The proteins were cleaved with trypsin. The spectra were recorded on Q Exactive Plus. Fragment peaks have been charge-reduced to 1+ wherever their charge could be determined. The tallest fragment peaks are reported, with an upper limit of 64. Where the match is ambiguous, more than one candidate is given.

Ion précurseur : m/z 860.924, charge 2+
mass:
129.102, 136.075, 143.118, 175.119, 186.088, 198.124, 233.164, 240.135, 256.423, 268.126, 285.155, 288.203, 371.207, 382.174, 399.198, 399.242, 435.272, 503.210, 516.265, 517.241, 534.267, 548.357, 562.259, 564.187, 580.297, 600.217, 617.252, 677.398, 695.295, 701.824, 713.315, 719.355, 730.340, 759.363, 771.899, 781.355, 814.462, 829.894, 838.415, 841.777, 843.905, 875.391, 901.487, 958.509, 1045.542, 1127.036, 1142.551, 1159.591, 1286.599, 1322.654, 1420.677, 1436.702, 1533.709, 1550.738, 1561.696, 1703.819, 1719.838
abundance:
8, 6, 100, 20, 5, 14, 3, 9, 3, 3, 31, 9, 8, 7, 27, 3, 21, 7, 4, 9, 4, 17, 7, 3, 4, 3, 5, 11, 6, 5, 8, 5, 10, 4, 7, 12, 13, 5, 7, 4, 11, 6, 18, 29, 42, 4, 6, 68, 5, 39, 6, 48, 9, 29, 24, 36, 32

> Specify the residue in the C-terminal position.
Arginine (R)

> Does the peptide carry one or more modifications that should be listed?
Yes, as follows: carbamidomethylation on the N-terminus.

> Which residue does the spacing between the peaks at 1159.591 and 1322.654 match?
The spacing comes out at 163.063. That corresponds to tyrosine (Y), residue mass 163.063.

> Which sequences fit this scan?
(cam)-LNNYNSGSHEIFLR
Confidence: 85%

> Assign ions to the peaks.
y(1) +R	175.119
y(2) +L	288.203
y(3) +F	435.272
y(4) +I	548.357
y(5) +E	677.398
y(6) +H	814.462
y(7) +S	901.487
y(8) +G	958.509
y(9) +S	1045.542
y(10) +N	1159.591
y(10)^2	580.297
y(11) +Y	1322.654
y(12) +N	1436.702
y(13) +N	1550.738
b(2) +(cam)-LN	285.155
b(3) +N	399.198
b(4) +Y	562.259
y(10)-17	1142.551
y(13)-17	1533.709
b(2)-17	268.126
b(3)-17	382.174
a(1)	143.118
a(3)	371.207
a(4)	534.267
imm. Y	136.075

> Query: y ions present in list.
y1, y2, y3, y4, y5, y6, y7, y8, y9, y10, y11, y12 and y13.